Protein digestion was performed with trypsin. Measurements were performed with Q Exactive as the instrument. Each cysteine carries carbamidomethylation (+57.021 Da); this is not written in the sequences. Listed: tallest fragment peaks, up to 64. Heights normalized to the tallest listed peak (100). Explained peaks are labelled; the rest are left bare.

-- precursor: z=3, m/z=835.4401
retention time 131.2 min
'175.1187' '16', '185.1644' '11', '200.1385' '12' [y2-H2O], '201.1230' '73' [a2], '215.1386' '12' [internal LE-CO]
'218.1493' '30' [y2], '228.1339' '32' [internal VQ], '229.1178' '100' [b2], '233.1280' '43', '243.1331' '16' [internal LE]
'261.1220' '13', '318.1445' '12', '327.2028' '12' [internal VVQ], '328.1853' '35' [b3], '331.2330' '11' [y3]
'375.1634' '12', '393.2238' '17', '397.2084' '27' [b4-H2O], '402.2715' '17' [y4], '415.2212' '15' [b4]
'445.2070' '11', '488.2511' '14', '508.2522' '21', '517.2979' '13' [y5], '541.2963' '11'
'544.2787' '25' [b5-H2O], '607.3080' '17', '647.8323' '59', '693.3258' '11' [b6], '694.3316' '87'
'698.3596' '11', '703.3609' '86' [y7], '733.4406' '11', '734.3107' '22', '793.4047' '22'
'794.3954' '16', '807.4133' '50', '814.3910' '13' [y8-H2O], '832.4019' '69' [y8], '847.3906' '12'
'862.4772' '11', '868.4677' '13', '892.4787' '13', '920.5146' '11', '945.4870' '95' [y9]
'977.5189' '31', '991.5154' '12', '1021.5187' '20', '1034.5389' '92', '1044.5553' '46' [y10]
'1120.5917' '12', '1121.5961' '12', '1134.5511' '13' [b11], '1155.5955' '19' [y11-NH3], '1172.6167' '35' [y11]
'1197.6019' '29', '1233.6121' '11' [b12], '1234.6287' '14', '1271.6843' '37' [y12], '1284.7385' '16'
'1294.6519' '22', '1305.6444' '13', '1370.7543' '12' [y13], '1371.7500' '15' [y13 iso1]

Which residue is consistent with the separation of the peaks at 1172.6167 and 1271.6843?
A residue mass of 99.0684, that of valine (V), matches the observed gap of 99.0676.

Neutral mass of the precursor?
Take the m/z, subtract 1.00728, multiply what remains by 3, and you get 2503.298 Da.

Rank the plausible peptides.
1. DLVSFMTSGPVVVQVLEGEDAIAK [firm]

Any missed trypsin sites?
None were missed.

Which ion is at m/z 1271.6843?
m/z 1271.6843 is due to y12, that is, the last 12 residues (VQVLEGEDAIAK), charge 1+.